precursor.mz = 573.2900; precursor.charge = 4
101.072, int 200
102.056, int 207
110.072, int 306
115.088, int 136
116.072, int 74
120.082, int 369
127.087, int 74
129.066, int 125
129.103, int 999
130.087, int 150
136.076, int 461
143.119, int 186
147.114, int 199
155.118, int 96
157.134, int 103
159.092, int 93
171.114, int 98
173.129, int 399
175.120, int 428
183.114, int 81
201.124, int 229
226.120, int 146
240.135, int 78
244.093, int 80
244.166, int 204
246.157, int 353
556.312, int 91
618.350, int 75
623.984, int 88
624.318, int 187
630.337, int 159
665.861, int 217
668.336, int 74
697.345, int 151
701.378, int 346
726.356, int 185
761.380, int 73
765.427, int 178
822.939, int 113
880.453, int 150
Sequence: LSSDQN(deam)DKAASAAREELKEAR - favoured; else LSSDQNDKAASAAREELKEAR selected as M+1 - outside chance
Either deamidation, or the instrument picked a heavier isotope.
Source protein: Lamin-B2 (LMNB2, Q03252)
Species: Homo sapiens
Observed mass: 2289.131 Da
Assignments (best match):
imm. Q: 101.072
imm. E: 102.056
a2: 173.129
y1: 175.120
b2-18: 183.114
b2: 201.124
y2: 246.157
y11^2+: 630.337
y12^2+: 665.861
y18^3+: 668.336
y19^3+: 697.345
y13^2+: 701.378
y20^3+: 726.356
y14^2+: 765.427
y15^2+: 822.939
y16^2+: 880.453

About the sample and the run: The specimen is from Homo sapiens. Protein digestion was performed with trypsin. For these spectra the fragmentation method was HCD.